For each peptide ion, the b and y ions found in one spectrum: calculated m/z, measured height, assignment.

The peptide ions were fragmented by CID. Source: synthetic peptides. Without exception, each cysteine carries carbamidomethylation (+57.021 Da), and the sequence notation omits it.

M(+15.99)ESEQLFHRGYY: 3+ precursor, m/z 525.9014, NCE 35
> 182.081 14.7% = y(1)+
> 277.085 8.5% = b(2)+
> 345.145 3.7% = y(2)+
> 348.167 6.9% = y(5)++
> 364.117 2.6% = b(3)+
> 402.166 1.6% = y(3)+
> 421.701 18.7% = y(6)++
> 478.243 33.1% = y(7)++
> 493.160 6.4% = b(4)+
> 542.272 10.2% = y(8)++
> 558.267 6.4% = y(4)+
> 587.769 2.2% = b(9)++
> 606.793 14.4% = y(9)++
> 616.280 4.3% = b(10)++
> 621.218 4.6% = b(5)+
> 650.309 100.0% = y(10)++
> 695.326 31.3% = y(5)+
> 714.831 24.1% = y(11)++
> 734.303 6.5% = b(6)+
> 842.394 7.5% = y(6)+
> 881.371 0.6% = b(7)+
> 955.478 1.2% = y(7)+
> 1018.430 0.1% = b(8)+
> 1083.537 0.1% = y(8)+

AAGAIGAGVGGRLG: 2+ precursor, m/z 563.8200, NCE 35
> 189.123 3.5% = y(2)+
> 200.103 4.7% = b(3)+
> 271.140 22.3% = b(4)+
> 308.182 0.1% = y(7)++
> 343.701 0.1% = y(8)++
> 345.224 5.0% = y(3)+
> 372.212 0.3% = y(9)++
> 384.224 28.8% = b(5)+
> 402.246 21.8% = y(4)+
> 428.754 5.4% = y(10)++
> 441.246 9.4% = b(6)+
> 459.267 59.9% = y(5)+
> 464.272 1.6% = y(11)++
> 469.762 100.0% = b(12)++
> 492.783 9.3% = y(12)++
> 512.283 36.5% = b(7)+
> 526.304 77.6% = b(13)++
> 528.301 2.6% = y(13)++
> 558.336 6.2% = y(6)+
> 569.304 1.4% = b(8)+
> 615.357 56.0% = y(7)+
> 668.373 35.9% = b(9)+
> 686.394 20.8% = y(8)+
> 725.394 12.8% = b(10)+
> 743.416 95.6% = y(9)+
> 782.416 4.3% = b(11)+
> 856.500 24.7% = y(10)+
> 927.537 0.8% = y(11)+
> 938.517 20.3% = b(12)+
> 984.559 2.6% = y(12)+
> 1051.601 0.1% = b(13)+
> 1055.596 0.1% = y(13)+

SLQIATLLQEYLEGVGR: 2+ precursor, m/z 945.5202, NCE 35
> 329.182 4.2% = b(3)+
> 331.209 8.3% = y(3)+
> 388.230 37.0% = y(4)+
> 513.303 3.2% = b(5)+
> 517.273 30.8% = y(5)+
> 614.351 12.9% = b(6)+
> 630.357 39.2% = y(6)+
> 638.848 25.1% = y(11)++
> 689.372 19.0% = y(12)++
> 724.891 3.5% = y(13)++
> 727.435 28.0% = b(7)+
> 781.433 36.0% = y(14)++
> 793.420 45.5% = y(7)+
> 840.519 91.8% = b(8)+
> 845.462 13.3% = y(15)++
> 968.578 18.0% = b(9)+
> 1050.521 38.2% = y(9)+
> 1097.620 13.7% = b(10)+
> 1163.605 84.3% = y(10)+
> 1260.683 37.8% = b(11)+
> 1373.767 34.9% = b(12)+
> 1377.737 14.7% = y(12)+
> 1448.774 15.9% = y(13)+
> 1502.810 29.6% = b(13)+
> 1559.832 14.5% = b(14)+
> 1561.858 4.3% = y(14)+
> 1658.900 100.0% = b(15)+

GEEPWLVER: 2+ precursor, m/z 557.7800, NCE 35
> 175.119 3.1% = y(1)+
> 187.071 19.6% = b(2)+
> 258.661 0.3% = y(4)++
> 304.162 29.1% = y(2)+
> 316.114 21.7% = b(3)+
> 351.700 3.0% = y(5)++
> 400.227 23.5% = y(6)++
> 403.230 17.9% = y(3)+
> 413.167 1.6% = b(4)+
> 464.748 32.2% = y(7)++
> 516.314 7.4% = y(4)+
> 529.269 3.0% = y(8)++
> 599.246 3.4% = b(5)+
> 702.393 3.0% = y(5)+
> 712.330 12.7% = b(6)+
> 799.446 100.0% = y(6)+
> 811.398 27.7% = b(7)+
> 928.489 16.1% = y(7)+
> 940.441 5.2% = b(8)+

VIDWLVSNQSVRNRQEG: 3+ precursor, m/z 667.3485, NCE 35
> 213.160 2.6% = b(2)+
> 245.124 0.7% = y(4)++
> 302.146 0.9% = y(5)++
> 328.187 3.0% = b(3)+
> 333.140 0.4% = y(3)+
> 380.196 1.2% = y(6)++
> 429.731 1.8% = y(7)++
> 473.247 3.4% = y(8)++
> 489.242 1.2% = y(4)+
> 514.266 6.6% = b(4)+
> 537.276 2.3% = y(9)++
> 594.297 8.3% = y(10)++
> 603.284 2.5% = y(5)+
> 627.350 8.5% = b(5)+
> 637.813 18.0% = y(11)++
> 687.348 22.2% = y(12)++
> 699.380 1.8% = b(12)++
> 726.419 5.1% = b(6)+
> 743.890 26.9% = y(13)++
> 756.402 1.4% = b(13)++
> 759.386 0.9% = y(6)+
> 813.451 1.6% = b(7)+
> 834.452 1.4% = b(14)++
> 836.929 19.3% = y(14)++
> 858.454 1.2% = y(7)+
> 894.443 100.0% = y(15)++
> 898.482 3.1% = b(15)++
> 927.493 0.6% = b(8)+
> 945.486 0.6% = y(8)+
> 950.985 2.9% = y(16)++
> 1055.552 0.8% = b(9)+
> 1073.545 1.6% = y(9)+
> 1142.584 0.6% = b(10)+
> 1187.588 0.3% = y(10)+
> 1241.652 0.1% = b(11)+

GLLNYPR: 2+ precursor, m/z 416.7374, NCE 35
> 171.113 32.4% = b(2)+
> 175.119 7.0% = y(1)+
> 272.172 40.1% = y(2)+
> 275.143 0.1% = y(4)++
> 284.197 35.6% = b(3)+
> 331.685 89.9% = y(5)++
> 388.227 5.3% = y(6)++
> 398.240 22.5% = b(4)+
> 435.235 42.0% = y(3)+
> 549.278 90.5% = y(4)+
> 561.303 16.7% = b(5)+
> 658.356 2.5% = b(6)+
> 662.362 100.0% = y(5)+

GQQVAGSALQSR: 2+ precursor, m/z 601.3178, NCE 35
> 175.119 6.9% = y(1)+
> 186.087 4.6% = b(2)+
> 262.151 39.2% = y(2)+
> 314.146 27.7% = b(3)+
> 331.185 2.0% = y(6)++
> 390.210 30.6% = y(3)+
> 395.214 1.9% = y(8)++
> 413.214 39.1% = b(4)+
> 444.749 8.0% = y(9)++
> 484.251 42.4% = b(5)+
> 503.294 39.3% = y(4)+
> 508.778 44.1% = y(10)++
> 541.273 19.1% = b(6)+
> 572.807 27.9% = y(11)++
> 574.331 55.9% = y(5)+
> 628.305 18.6% = b(7)+
> 661.363 27.0% = y(6)+
> 699.342 27.2% = b(8)+
> 718.384 95.5% = y(7)+
> 789.421 100.0% = y(8)+
> 812.426 29.5% = b(9)+
> 888.490 43.0% = y(9)+
> 940.485 80.8% = b(10)+
> 1016.548 16.9% = y(10)+
> 1027.517 13.0% = b(11)+

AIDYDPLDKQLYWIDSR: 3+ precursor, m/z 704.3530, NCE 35
> 262.151 15.6% = y(2)+
> 300.155 4.4% = b(3)+
> 338.674 4.7% = y(5)++
> 377.178 15.3% = y(3)+
> 420.206 12.1% = y(6)++
> 463.219 2.7% = b(4)+
> 476.748 3.2% = y(7)++
> 490.262 40.8% = y(4)+
> 516.256 1.1% = b(9)++
> 540.777 0.7% = y(8)++
> 578.246 10.6% = b(5)+
> 580.285 33.6% = b(10)++
> 636.827 64.5% = b(11)++
> 662.338 21.1% = y(10)++
> 675.298 1.8% = b(6)+
> 676.341 87.5% = y(5)+
> 718.359 31.5% = b(12)++
> 718.880 31.5% = y(11)++
> 767.407 16.8% = y(12)++
> 788.383 2.6% = b(7)+
> 811.398 45.6% = b(13)++
> 824.920 14.6% = y(13)++
> 839.405 65.4% = y(6)+
> 867.940 26.5% = b(14)++
> 903.409 2.1% = b(8)+
> 906.452 16.2% = y(14)++
> 925.454 11.6% = b(15)++
> 952.489 8.6% = y(7)+
> 963.965 100.0% = y(15)++
> 968.970 2.3% = b(16)++
> 1031.504 2.4% = b(9)+
> 1159.563 17.7% = b(10)+
> 1208.642 0.4% = y(9)+
> 1272.647 14.4% = b(11)+
> 1323.669 1.8% = y(10)+
> 1435.710 5.1% = b(12)+
> 1436.753 4.6% = y(11)+
> 1621.790 0.1% = b(13)+

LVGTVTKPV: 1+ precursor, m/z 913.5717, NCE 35
> 270.181 0.7% = b(3)+
> 343.234 6.0% = y(3)+
> 371.229 11.3% = b(4)+
> 444.282 5.9% = y(4)+
> 470.297 29.7% = b(5)+
> 543.350 6.9% = y(5)+
> 571.345 25.3% = b(6)+
> 644.398 1.1% = y(6)+
> 699.440 100.0% = b(7)+
> 701.419 6.6% = y(7)+
> 796.493 6.2% = b(8)+
> 800.488 0.8% = y(8)+

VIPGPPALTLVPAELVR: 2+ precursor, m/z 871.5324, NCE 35
> 274.187 0.3% = y(2)+
> 310.213 0.2% = b(3)+
> 367.234 0.6% = b(4)+
> 387.271 2.1% = y(3)+
> 464.287 0.6% = b(5)+
> 499.306 0.1% = y(9)++
> 516.314 0.5% = y(4)+
> 555.848 0.1% = y(10)++
> 561.340 0.2% = b(6)+
> 587.351 0.5% = y(5)+
> 591.366 0.5% = y(11)++
> 632.377 1.9% = b(7)+
> 639.893 0.9% = y(12)++
> 684.404 51.1% = y(6)+
> 688.419 100.0% = y(13)++
> 716.930 2.9% = y(14)++
> 745.461 5.6% = b(8)+
> 783.472 23.8% = y(7)+
> 821.998 6.2% = y(16)++
> 846.508 25.2% = b(9)+
> 896.556 11.8% = y(8)+
> 959.592 5.4% = b(10)+
> 997.604 22.9% = y(9)+
> 1058.661 20.0% = b(11)+
> 1110.688 7.9% = y(10)+
> 1155.714 0.6% = b(12)+
> 1181.725 1.9% = y(11)+
> 1226.751 0.3% = b(13)+
> 1278.778 8.2% = y(12)+
> 1355.793 2.9% = b(14)+
> 1375.831 5.3% = y(13)+
> 1432.852 2.7% = y(14)+
> 1468.877 0.5% = b(15)+
> 1529.905 7.1% = y(15)+
> 1567.946 1.0% = b(16)+